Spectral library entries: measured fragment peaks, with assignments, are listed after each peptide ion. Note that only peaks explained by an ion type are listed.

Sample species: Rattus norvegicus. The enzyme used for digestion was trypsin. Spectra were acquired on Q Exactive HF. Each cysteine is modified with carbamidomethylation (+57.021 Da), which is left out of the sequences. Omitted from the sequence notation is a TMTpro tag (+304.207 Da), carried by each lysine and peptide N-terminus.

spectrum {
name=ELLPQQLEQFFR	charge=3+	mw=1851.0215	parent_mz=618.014
mz                  RelativeIntensity % annotation
-----------------------------------------------------------
120.081             17                  Imm-F
175.119             12                  y1+
198.124             8                   PQ-CO internal
226.119             28                  PQ internal
305.214             5                   whole tag
322.187             6                   y2+
354.178             14                  PQQ internal
434.257             46                  b1+
469.256             8                   y3+
519.346             11                  a2+
547.341             90                  b2+
632.430             15                  a3+
660.425             100                 b3+
708.343             5                   y5-H2O+
726.357             35                  y5+
839.440             45                  y6+
885.536             8                   b5+
949.489             8                   y7-H2O+
950.475             15                  y7-NH3+
967.499             45                  y7+
1077.546            5                   y8-H2O+
1078.529            20                  y8-NH3+
1095.558            16                  y8+
1175.585            9                   y9-NH3+
1192.611            22                  y9+
}
ID confidence: 99%

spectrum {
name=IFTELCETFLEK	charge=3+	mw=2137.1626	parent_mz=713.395
mz                  RelativeIntensity % annotation
-----------------------------------------------------------
120.081             30                  Imm-F
290.081             8                   CE internal
305.214             6                   whole tag
373.117             22                  CET-H2O internal
391.128             5                   CET internal
418.298             18                  b1+
451.320             42                  y1+
562.353             8                   y2-H2O+
565.367             14                  b2+
580.362             61                  y2+
648.404             13                  b3-H2O+
666.415             20                  b3+
693.447             42                  y3+
767.462             6                   a4+
777.447             18                  b4-H2O+
795.457             100                 b4+
840.515             16                  y4+
880.547             6                   a5+
890.530             5                   b5-H2O+
908.541             82                  b5+
941.563             7                   y5+
1068.572            14                  b6+
1197.614            7                   b7+
1280.652            15                  b8-H2O+
1298.663            8                   b8+
}
ID confidence: 99%